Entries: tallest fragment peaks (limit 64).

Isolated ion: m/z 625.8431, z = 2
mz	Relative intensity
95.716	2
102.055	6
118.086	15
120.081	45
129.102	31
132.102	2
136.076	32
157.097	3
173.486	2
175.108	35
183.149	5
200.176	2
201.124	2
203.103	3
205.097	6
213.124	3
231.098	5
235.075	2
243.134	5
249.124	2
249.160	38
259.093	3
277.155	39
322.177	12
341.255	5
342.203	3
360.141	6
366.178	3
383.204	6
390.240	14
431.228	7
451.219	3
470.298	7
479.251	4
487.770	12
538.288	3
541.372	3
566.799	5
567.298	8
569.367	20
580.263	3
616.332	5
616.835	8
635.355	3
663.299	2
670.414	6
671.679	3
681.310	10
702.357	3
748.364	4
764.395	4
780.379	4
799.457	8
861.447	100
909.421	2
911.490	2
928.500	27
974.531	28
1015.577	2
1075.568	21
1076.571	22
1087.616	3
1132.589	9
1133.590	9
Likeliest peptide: YLLPERPSYL (99%)
Modifications: none
Formula: C60H91N13O16
Monoisotopic mass: 1249.6707 Da
Bonds covered: 7 of 9
Taxon: Homo sapiens
Precursor neutral mass: 1249.672 Da
Order not fixed by the main ion series: P7-Y9
Assignments: 861.447 y7+, 277.155 b2+, 249.160 a2+, 136.076 imm. Y, 974.531 y8+, 390.240 b3+, 487.770 y8++, 616.835 parent-H2O++, 431.228 y7++, 102.055 imm. E, 383.204 internal PER, 616.332 b5+, 764.395 y6+, 479.251 y4+, 635.355 y5+, 1087.616 y9+, 132.102 y1+
Probably mixed in: KVLEVTEEFGV [z=2] - 118.086 y1+, 175.108 y2+, 322.177 y3+, 341.255 b3+, 451.219 y4+, 470.298 b4+, 569.367 b5+, 580.263 y5+, 670.414 b6+, 681.310 y6+, 780.379 y7+, 799.457 b7+, 909.421 y8+, 928.500 b8+, 1075.568 b9+, 1132.589 b10+

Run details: This sample is of Homo sapiens origin. Sample details: run type: fraction series; strain: SK-N-MC expressing HLA-A*02:01; material: cells; health: Ewing sarcoma; treatment: interferon gamma; dose: 100 IU/mL; time: 24 h; extract: HLA class I peptides (bb7.2 immunoprecipitation); fraction: 4. No enzymatic digestion preceded the measurement of these peptides. Acquisition details: instrument Orbitrap Fusion, fragmentation HCD.